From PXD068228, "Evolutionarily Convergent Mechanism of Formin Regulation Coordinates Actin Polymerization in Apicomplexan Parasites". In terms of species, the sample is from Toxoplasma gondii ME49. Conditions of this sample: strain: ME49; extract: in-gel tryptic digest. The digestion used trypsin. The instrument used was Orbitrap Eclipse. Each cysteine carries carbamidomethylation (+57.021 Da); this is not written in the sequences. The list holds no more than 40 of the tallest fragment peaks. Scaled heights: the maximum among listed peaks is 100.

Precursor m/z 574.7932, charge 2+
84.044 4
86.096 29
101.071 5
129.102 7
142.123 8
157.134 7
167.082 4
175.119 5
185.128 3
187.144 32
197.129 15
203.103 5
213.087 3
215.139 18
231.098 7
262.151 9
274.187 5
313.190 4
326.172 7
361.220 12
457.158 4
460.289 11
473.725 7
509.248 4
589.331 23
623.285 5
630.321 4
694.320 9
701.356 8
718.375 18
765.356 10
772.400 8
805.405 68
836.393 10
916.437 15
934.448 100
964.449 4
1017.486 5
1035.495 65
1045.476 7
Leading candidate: IAQM(ox)KEEQR (fairly high)
Mods: oxidation on M4
Molecular formula: C46H81N15O17S
Explained intensity: 28%
Bonds covered: 4 of 8
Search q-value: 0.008
Organism: Toxoplasma gondii
Residues whose order the peaks leave open: M4-Q8
Fragment ions:
| m/z | ion |
|---|---|
| 84.04 | imm. E-H2O |
| 86.10 | imm. L/I |
| 101.07 | imm. Q |
| 157.13 | a2 |
| 175.12 | y1 |
| 185.13 | b2 |
| 313.19 | b3 |
| 473.73 | y7-H2O++ |
| 509.25 | y8-H2O++ |
| 772.40 | y6-CH4SO |
| 836.39 | y6 |
| 964.45 | y7 |
| 1017.49 | y8-H2O |
| 1035.50 | y8 |